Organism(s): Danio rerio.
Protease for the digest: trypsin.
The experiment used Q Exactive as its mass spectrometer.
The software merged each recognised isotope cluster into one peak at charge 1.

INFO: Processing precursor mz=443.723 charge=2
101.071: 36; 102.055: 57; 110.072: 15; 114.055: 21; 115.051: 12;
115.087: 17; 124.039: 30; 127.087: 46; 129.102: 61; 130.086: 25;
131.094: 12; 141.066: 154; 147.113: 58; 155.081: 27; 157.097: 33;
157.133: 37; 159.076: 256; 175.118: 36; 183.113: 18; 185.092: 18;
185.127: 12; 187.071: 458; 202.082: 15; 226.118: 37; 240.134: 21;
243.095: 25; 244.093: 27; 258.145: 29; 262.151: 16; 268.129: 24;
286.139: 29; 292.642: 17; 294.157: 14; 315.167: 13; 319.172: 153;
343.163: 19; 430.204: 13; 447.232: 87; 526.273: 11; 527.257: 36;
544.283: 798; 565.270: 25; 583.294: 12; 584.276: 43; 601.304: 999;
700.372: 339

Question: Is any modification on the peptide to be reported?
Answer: No modification to report.

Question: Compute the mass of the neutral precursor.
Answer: Subtract 1.00728 from the m/z and multiply the result by 2: 885.431 Da.

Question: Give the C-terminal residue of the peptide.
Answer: Arginine (R).

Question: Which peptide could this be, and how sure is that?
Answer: GEVGPQGSR
Reliability: confident

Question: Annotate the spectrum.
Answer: 601.304: y6 | 544.283: y5 | 187.071: b2 | 700.372: y7 | 159.076: a2 | 319.172: y3 | 447.232: y4 | 129.102: internal-VG-CO | 102.055: imm(E) | 127.087: internal-GP-CO | 584.276: y6-NH3 | 226.118: internal-PQ | 101.071: imm(Q) | 175.118: y1 | 527.257: y5-NH3 | 157.097: internal-VG | 258.145: a3 | 286.139: b3 | 155.081: internal-GP | 268.129: b3-H2O | 343.163: b4 | 292.642: y6-NH3^2 | 262.151: y2 | 315.167: a4 | 430.204: y4-NH3 | 583.294: y6-H2O | 526.273: y5-H2O

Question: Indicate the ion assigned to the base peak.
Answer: m/z 601.304 = y6; the last 6 residues (GPQGSR), charge 1+.

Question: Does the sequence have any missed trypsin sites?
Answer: Missed cleavages: none.

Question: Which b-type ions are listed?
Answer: b2, b3 and b4.